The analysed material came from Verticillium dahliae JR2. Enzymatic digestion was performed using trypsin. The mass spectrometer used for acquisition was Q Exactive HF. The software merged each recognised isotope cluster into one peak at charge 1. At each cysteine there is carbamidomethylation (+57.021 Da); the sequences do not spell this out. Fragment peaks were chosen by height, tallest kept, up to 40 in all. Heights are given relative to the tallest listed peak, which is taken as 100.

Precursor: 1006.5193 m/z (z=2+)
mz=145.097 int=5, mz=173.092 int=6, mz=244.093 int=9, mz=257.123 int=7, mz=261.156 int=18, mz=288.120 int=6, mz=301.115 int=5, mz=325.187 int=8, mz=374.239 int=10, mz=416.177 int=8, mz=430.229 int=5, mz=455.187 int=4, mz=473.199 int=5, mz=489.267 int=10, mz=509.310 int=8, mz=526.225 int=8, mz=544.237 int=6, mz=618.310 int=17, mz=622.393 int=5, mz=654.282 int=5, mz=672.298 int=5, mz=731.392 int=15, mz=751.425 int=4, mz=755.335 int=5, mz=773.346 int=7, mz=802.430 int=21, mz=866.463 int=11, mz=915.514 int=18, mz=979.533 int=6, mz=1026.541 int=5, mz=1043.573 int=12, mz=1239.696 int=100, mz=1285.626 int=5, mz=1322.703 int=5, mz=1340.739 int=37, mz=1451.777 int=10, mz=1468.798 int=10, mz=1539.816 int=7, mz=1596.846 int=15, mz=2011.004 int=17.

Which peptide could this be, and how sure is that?
TADQGAQTPVQLAIEDIGGK
Conf.: confident
Not ruled out: -

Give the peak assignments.
261.156 y3
374.239 y4
489.267 y5
618.310 y6
731.392 y7
802.430 y8
915.514 y9
1043.573 y10
1239.696 y12
1340.739 y13
1468.798 y14
1596.846 y16
173.092 b2
288.120 b3
416.177 b4
473.199 b5
544.237 b6
672.298 b7
773.346 b8
1026.541 y10-NH3
1451.777 y14-NH3
455.187 b5-H2O
526.225 b6-H2O
654.282 b7-H2O
755.335 b8-H2O
145.097 a2
244.093 DQ internal
257.123 QGA internal
301.115 DQG internal
325.187 PVQ internal
509.310 PVQLA internal
622.393 PVQLAI internal